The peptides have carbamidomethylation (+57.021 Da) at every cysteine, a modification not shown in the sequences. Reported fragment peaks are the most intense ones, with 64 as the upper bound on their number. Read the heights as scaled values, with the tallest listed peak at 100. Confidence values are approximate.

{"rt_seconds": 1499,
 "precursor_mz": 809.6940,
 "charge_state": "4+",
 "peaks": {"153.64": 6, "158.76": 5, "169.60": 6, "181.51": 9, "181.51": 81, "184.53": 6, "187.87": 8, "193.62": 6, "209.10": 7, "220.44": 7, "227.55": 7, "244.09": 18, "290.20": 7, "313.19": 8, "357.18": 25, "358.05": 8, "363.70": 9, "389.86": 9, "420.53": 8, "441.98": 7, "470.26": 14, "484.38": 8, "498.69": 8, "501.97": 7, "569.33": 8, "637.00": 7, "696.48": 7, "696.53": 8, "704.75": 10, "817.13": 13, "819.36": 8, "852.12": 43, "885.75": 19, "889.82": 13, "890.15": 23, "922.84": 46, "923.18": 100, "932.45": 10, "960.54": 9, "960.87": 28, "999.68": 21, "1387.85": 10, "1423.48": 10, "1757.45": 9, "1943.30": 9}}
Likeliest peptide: GADLIVIPAGVPRKPGMTRDDLFNTNAGIVK [low]
Peak identities: 852.12 is y24(3+), 889.82 is y25(3+), 922.84 is y26(3+), 960.54 is y27(3+), 244.09 is b3, 357.18 is b4, 470.26 is b5, 569.33 is b6, 1387.85 is b14, 890.15 is y25(3+) M+1, 923.18 is y26(3+) M+1, 960.87 is y27(3+) M+1

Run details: The sample analysed here came from Chlamydomonas reinhardtii. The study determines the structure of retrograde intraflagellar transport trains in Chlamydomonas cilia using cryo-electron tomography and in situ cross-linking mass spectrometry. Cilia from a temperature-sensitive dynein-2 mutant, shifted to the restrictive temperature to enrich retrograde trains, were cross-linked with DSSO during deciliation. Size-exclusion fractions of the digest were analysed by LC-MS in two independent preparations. Deciliated cilia cross-linked in situ with 1 mM DSSO, acetone precipitated, reduced, alkylated, digested with trypsin/LysC, C18 desalted, fractionated by Superdex 30 size exclusion chromatography; Orbitrap Eclipse LC-MS with FAIMS at several compensation voltages. Sample conditions: strain: CC-4422 (dhc1b-3, mt+); genotype: dhc1b-3 temperature-sensitive dynein-2 heavy chain mutant; material: cilia; treatment: 34 °C for 10 hours, in situ DSSO cross-linking; medium: Tris-acetate-phosphate (TAP); extract: DSSO cross-linked peptides, size exclusion chromatography fraction; fraction: SEC A3. Cleavage enzyme: trypsin. Mass spectrometer used: Orbitrap Eclipse.